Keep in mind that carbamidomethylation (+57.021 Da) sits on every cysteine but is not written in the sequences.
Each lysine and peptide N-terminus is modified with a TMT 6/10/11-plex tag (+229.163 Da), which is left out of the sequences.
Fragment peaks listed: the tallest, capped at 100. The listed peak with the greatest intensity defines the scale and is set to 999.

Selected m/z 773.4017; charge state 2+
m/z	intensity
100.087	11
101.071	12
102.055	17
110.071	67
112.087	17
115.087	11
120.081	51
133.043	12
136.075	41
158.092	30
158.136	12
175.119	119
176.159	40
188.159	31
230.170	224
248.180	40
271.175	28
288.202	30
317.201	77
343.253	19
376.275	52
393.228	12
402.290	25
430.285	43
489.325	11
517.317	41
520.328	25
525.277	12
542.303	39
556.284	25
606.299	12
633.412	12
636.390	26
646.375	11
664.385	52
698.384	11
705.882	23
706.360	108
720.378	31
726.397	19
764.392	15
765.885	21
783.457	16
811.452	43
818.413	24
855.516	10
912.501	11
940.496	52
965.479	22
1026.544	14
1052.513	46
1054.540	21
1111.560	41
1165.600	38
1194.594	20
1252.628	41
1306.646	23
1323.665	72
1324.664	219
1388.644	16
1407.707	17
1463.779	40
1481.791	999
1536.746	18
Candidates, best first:
1. SLSFFENGM[+15.9949]LR (prob. 99%)
Chemical formula: C66[13C]4H109N16[15N]O20S | Calculated monoisotopic mass: 1544.7860 Da | Precursor error: +1.8 ppm | Backbone bonds with an ion: 10 of 10 | Protein match: Beta-sarcoglycan (NEMVEDRAFT_v1g242600, A7S3G6) | Observed mass: 1544.789 Da
Interpreted peaks:
102.055: imm E
112.087: imm R-NH3
120.081: imm F
158.092: y1-NH3
175.119: y1
230.170: intact tag
271.175: y2-NH3
288.202: y2
317.201: b1
402.290: a2
430.285: b2
489.325: a3
517.317: b3
542.303: y5-CH4SO
606.299: y5
636.390: a4
646.375: b4-H2O
664.385: b4
764.392: precursor-H2O(2+)
783.457: a5
811.452: b5
818.413: y7-CH4SO
912.501: a6
940.496: b6
965.479: y8-CH4SO
1026.544: a7
1052.513: y9-CH4SO
1054.540: b7
1111.560: b8
1165.600: y10-CH4SO
1194.594: b9-CH4SO

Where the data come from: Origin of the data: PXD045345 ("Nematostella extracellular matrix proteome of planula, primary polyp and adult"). Origin (species): Nematostella vectensis. Sample details: material: decellularized mesoglea (extracellular matrix). Enzymatic digestion was performed using trypsin. Instrument for these spectra: Q Exactive.